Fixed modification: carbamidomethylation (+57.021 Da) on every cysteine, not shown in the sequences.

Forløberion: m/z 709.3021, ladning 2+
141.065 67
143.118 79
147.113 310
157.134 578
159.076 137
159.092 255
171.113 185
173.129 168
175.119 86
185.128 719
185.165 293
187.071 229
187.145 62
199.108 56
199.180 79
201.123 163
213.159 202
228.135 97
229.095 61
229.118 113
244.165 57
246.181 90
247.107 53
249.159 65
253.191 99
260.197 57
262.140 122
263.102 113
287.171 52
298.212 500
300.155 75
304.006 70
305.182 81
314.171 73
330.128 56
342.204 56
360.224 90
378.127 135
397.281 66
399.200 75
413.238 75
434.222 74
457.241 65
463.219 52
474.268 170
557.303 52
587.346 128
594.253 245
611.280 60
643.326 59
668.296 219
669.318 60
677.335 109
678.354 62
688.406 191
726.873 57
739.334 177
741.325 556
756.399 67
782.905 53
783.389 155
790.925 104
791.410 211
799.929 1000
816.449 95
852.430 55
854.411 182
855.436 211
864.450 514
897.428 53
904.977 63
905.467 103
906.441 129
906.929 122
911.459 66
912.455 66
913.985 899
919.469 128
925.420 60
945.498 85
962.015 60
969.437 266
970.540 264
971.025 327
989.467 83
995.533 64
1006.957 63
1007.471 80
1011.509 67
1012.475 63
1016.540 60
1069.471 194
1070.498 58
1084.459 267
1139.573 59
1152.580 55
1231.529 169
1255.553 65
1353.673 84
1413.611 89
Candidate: GEFDDLFCESAK (99%)
Elemental formula: C61H88N14O23S; Calculated monoisotopic mass: 1416.5867 Da; Error: +2.0 ppm; Explained intensity: 18%; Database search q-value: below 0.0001; Organism: Bos taurus; Neutral mass: 1416.590 Da
Peak annotations:
mz,ion
147.113,y1+
159.076,a2+
187.071,b2+
201.123,y2-NH3+
287.171,y3-H2O+
305.182,y3+
434.222,y4+
594.253,y5+
741.325,y6+
854.411,y7+
969.437,y8+
1084.459,y9+
1231.529,y10+
Another precursor seems to contribute: ALIVEPSRELAEQTLNNVK, charge 3, m/z 708.73; its peaks: b2+ 185.128, y2+ 246.181, b3+ 298.212, y3+ 360.224, b4+ 397.281, y4+ 474.268, y8+ 945.498, y9+ 1016.540

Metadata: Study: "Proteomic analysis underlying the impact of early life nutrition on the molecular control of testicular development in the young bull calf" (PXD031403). This one is from Bos taurus. Sample conditions: material: testes parenchyma. For digestion, trypsin was used. Mass spectrometer: Q Exactive. Fragmentation method: HCD.